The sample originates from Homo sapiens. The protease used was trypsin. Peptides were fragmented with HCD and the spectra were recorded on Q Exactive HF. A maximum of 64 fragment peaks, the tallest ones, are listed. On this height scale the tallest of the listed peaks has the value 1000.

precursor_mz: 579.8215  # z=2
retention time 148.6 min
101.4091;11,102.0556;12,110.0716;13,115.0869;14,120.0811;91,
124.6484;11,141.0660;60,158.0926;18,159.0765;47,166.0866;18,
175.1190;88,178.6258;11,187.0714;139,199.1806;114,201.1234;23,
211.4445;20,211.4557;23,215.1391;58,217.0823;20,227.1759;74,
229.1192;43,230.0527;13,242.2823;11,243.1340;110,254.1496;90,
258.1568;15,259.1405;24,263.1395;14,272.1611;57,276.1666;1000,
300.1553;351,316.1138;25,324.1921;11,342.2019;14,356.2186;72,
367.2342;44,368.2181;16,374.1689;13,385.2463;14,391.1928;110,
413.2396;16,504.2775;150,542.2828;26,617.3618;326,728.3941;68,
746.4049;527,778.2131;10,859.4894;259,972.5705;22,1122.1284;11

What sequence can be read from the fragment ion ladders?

Precursor m/z 579.8215 at 2+ works out to 1157.628 Da neutral mass.

y series | from C-terminus | start H2O + H+ (19.018):
y1 175.1190: +156.1012 = R
y2 276.1666: +101.0476 = T
y3 391.1928: +115.0262 = D
y4 504.2775: +113.0847 = L/I
y5 617.3618: +113.0843 = L/I
y6 746.4049: +129.0431 = E
y7 859.4894: +113.0845 = L/I
y8 972.5705: +113.0811 = L/I
From the last y ion to the intact peptide (MH+): 186.07 = a gap that fits W, or A + D, or E + G (order open)

b series from the N-terminal end, starting value H+ (1.007):
b 187.0714: +186.0641 = a gap that fits W, or A + D, or E + G (order open)
b 300.1553: +113.0839 = L/I
b 413.2396: +113.0843 = L/I
b 542.2828: +129.0432 = E

These steps get as far as (186.0641 Da)LLELLDTR, leaving the gaps open. Any L could be I.

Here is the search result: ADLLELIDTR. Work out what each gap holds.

186.0641: AD, 186.064 by calculation
The peptide's calculated mass is 1157.629 Da.

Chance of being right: 85%
Competing matches: ADLLELLDTR (15%)
Annotated peaks for the first candidate:
102.0556: imm E
158.0926: y1-NH3
159.0765: a2
175.1190: y1
187.0714: b2
199.1806: LL-CO internal
201.1234: DL-CO internal
215.1391: LE-CO internal
217.0823: DT internal
227.1759: LL internal
229.1192: DL internal
243.1340: LE internal
258.1568: y2-H2O
259.1405: y2-NH3
272.1611: a3
276.1666: y2
300.1553: b3
342.2019: DLL internal
356.2186: LLE internal
374.1689: y3-NH3
385.2463: a4
391.1928: y3
413.2396: b4
504.2775: y4
542.2828: b5
617.3618: y5
728.3941: y6-H2O
746.4049: y6
859.4894: y7
972.5705: y8